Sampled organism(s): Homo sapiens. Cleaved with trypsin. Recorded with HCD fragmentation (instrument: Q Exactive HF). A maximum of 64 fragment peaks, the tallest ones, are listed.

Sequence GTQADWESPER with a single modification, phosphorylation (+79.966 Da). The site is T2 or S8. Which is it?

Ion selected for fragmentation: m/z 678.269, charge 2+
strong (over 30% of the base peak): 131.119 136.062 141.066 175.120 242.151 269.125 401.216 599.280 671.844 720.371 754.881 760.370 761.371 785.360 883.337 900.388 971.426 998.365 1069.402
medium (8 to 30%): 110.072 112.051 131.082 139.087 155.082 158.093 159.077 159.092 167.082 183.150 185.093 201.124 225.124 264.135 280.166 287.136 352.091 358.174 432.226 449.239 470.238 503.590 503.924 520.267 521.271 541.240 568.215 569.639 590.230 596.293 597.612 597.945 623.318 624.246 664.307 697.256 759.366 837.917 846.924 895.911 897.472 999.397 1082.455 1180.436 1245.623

Site assignment: S8 (GTQADWES(ph)PER). Putting the modification on S8 matches y6 at 883.337, y7 at 998.365 and y8 at 1069.402; putting it on T2 does not.

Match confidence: 0.99
Marked peaks:
175.120: y1
401.216: y3
568.215: y4
697.256: y5
883.337: y6
998.365: y7
1069.402: y8
159.077: b2
287.136: b3
358.174: b4
158.093: y1-NH3
470.238: y4-H3PO4
599.280: y5-H3PO4
785.360: y6-H3PO4
900.388: y7-H3PO4
971.426: y8-H3PO4
1180.436: y9-NH3
590.230: y9-H2O++
141.066: b2-H2O
269.125: b3-H2O
131.082: a2
159.092: imm(W)